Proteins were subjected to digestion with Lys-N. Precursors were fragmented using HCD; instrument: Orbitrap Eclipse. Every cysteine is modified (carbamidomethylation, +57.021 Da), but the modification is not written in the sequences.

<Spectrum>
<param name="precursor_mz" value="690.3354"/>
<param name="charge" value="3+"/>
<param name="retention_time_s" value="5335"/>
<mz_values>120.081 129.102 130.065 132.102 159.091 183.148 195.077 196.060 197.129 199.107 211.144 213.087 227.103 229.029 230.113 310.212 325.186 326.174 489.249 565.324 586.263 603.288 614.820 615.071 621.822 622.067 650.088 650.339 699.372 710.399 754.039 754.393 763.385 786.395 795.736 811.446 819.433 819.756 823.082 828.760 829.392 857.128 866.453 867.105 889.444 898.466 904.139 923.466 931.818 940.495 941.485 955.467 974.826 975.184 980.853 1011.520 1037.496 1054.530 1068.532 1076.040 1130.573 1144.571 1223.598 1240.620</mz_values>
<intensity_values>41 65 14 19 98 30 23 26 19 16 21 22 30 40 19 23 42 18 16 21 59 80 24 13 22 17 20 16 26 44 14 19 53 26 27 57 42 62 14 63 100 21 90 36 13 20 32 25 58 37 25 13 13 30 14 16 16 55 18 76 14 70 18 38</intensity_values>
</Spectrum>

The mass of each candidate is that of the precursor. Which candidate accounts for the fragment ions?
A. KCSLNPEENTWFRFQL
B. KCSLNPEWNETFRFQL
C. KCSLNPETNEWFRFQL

Option B.

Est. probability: 99%
Ions assigned:
ion	m/z
y1	132.102
y5	710.399
y6	811.446
y7	940.495
y8	1054.530
y9	1240.620
b4	489.249
b5	603.288
b7	829.392
y7-NH3	923.466
y8-NH3	1037.496
y9-NH3	1223.598
b5-NH3	586.263
internal LNP	325.186
F immonium	120.081
W immonium	159.091